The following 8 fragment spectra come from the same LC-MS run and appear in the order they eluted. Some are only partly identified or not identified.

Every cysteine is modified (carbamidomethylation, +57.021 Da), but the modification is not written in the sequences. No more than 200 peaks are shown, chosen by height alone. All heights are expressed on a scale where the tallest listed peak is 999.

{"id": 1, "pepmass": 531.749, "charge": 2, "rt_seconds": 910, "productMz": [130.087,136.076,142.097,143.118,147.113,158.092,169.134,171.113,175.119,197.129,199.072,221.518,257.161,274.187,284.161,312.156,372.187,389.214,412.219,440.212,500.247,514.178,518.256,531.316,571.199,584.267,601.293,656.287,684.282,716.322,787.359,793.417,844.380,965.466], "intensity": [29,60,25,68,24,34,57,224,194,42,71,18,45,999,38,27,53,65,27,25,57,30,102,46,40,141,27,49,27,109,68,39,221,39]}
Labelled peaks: no ion series assigned
ID: not identified

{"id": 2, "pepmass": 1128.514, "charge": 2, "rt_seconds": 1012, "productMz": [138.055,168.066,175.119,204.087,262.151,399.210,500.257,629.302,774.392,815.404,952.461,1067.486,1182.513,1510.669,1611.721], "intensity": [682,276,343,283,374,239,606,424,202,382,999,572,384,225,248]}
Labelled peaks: 175.119 (y1), 262.151 (y2), 399.210 (y3), 500.257 (y4), 629.302 (y5), 815.404 (y7), 952.461 (y8), 1067.486 (y9), 1182.513 (y10)
ID: GKDSQETSQLDDHSVETHSR
P(correct): 0.99
PTMs: none
Calculated mass: 2255.0050 Da
Matched intensity: 69%

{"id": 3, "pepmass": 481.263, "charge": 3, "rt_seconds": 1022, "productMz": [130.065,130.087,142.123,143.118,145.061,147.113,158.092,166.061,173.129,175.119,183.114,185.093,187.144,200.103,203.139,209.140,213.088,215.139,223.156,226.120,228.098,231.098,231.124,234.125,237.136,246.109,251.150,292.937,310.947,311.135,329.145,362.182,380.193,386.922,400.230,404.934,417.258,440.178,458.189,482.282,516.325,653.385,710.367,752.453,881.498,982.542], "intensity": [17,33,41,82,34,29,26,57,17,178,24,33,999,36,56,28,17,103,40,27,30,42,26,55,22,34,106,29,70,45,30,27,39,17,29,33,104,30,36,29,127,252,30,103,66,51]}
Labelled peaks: 145.061 (internal SG), 158.092 (y1-17), 175.119 (y1), 187.144 (a2), 209.140 (internal VH-28), 213.088 (internal TE-18), 215.139 (b2), 228.098 (internal SGT-18), 231.098 (internal TE), 237.136 (internal VH), 246.109 (internal SGT), 400.230 (y3-17), 417.258 (y3), 516.325 (y4), 653.385 (y5), 752.453 (y6), 881.498 (y7), 982.542 (y8)
ID: TLSGTTEVHVNKR
P(correct): 0.99
PTMs: none
Calculated mass: 1440.7685 Da
Matched intensity: 67%

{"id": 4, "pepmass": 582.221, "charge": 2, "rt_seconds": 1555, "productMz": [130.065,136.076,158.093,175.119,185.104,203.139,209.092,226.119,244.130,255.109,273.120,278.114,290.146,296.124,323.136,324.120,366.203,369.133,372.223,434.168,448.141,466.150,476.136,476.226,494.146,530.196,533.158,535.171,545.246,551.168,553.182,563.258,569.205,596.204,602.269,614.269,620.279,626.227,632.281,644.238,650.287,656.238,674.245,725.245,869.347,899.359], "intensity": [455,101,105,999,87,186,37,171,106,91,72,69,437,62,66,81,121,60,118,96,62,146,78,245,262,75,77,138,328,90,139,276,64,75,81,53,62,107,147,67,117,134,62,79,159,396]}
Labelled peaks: no ion series assigned
ID: unidentified

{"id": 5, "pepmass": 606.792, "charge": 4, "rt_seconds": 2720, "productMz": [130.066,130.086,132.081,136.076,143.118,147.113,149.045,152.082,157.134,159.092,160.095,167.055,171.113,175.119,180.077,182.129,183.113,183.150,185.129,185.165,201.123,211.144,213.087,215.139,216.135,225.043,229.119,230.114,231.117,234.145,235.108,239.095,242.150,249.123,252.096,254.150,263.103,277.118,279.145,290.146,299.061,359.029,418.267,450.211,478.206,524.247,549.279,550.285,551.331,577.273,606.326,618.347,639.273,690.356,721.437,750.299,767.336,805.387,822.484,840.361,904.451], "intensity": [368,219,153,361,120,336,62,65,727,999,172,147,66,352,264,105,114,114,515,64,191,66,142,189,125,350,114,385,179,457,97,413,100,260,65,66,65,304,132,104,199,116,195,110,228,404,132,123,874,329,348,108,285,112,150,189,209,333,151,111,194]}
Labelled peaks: no ion series assigned
ID: unassigned

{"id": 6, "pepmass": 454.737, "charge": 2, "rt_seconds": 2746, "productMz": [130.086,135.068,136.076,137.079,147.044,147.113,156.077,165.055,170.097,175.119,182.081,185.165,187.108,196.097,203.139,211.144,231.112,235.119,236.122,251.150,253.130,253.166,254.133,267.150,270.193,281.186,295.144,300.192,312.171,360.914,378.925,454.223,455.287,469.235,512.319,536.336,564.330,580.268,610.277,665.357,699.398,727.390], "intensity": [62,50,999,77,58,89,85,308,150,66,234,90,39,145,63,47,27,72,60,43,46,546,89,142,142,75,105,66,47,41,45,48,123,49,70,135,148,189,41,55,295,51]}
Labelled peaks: no ion series assigned
ID: unassigned

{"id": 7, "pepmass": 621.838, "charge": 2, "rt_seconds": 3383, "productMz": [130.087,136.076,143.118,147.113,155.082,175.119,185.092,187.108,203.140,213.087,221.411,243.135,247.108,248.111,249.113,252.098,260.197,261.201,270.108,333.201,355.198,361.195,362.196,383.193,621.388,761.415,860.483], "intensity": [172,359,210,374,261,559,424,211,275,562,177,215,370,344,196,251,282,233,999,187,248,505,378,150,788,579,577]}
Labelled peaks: 155.082 (internal PG), 175.119 (y1), 185.092 (a2), 213.087 (b2), 252.098 (b3-18), 270.108 (b3), 355.198 (a4), 383.193 (b4), 761.415 (y7), 860.483 (y8)
ID: DPGIVGLLTSDR
P(correct): 0.90
PTMs: none
Calculated mass: 1241.6616 Da
Matched intensity: 47%

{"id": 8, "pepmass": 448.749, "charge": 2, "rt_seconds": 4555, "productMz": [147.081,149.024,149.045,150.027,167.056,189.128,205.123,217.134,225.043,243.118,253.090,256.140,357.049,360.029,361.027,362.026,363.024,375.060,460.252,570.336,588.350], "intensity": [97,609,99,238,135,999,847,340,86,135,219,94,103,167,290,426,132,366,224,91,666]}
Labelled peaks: no ion series assigned
ID: unknown

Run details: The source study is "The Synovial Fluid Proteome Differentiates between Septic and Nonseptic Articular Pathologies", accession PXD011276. Source organism: Equus caballus. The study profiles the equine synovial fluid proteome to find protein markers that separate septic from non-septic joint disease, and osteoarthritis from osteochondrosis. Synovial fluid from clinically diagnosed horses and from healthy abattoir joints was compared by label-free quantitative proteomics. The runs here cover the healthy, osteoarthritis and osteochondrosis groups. Synovial fluid treated with hyaluronidase, low-abundance proteins enriched with ProteoMiner beads, on-bead trypsin digestion with RapiGest; nano-LC C18 2 h gradient, Q Exactive HF positive DDA top12 HCD; Progenesis QI label-free quantification. Recorded for this sample: material: synovial fluid; health: healthy; collection: post mortem, abattoir; extract: ProteoMiner low-abundance protein enrichment, on-bead tryptic digest. The protease used was trypsin.